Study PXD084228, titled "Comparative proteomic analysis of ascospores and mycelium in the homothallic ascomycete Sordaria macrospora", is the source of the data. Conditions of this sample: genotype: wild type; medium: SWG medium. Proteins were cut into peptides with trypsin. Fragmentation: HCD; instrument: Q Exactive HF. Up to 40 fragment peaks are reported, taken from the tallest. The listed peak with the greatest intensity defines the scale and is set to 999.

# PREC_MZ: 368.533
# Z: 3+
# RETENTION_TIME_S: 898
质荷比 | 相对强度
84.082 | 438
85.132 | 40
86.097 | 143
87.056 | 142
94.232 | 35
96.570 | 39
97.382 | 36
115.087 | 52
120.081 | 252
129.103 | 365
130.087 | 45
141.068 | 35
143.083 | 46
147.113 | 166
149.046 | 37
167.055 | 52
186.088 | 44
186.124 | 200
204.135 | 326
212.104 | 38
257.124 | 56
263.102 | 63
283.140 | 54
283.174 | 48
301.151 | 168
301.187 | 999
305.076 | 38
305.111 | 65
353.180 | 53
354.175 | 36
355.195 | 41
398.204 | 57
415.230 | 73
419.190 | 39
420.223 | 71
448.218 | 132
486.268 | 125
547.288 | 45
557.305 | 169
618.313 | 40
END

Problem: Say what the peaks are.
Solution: 147.113 (y1+ +K), 204.135 (y2+ +G), 301.187 (y3+ +P), 415.230 (y4+ +N), 486.268 (y5+ +A), 557.305 (y6+ +A), 186.124 (b2+ +GK), 301.151 (b3+ +D), 448.218 (b4+ +F), 547.288 (b5+ +V), 129.103 (y1-H2O+), 130.087 (y1-NH3+), 283.174 (y3-H2O+), 398.204 (y4-NH3+), 283.140 (b3-H2O+), 420.223 (a4+), 115.087 (AA-CO internal), 143.083 (AA internal), 186.088 (AN internal), 212.104 (NP internal), 257.124 (AAN internal), 263.102 (DF internal), 354.175 (AANP internal), 84.082 (imm. K-NH3), 87.056 (imm. N), 120.081 (imm. F)

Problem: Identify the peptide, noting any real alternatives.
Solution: GKDFVAANPGK - near certain, 99%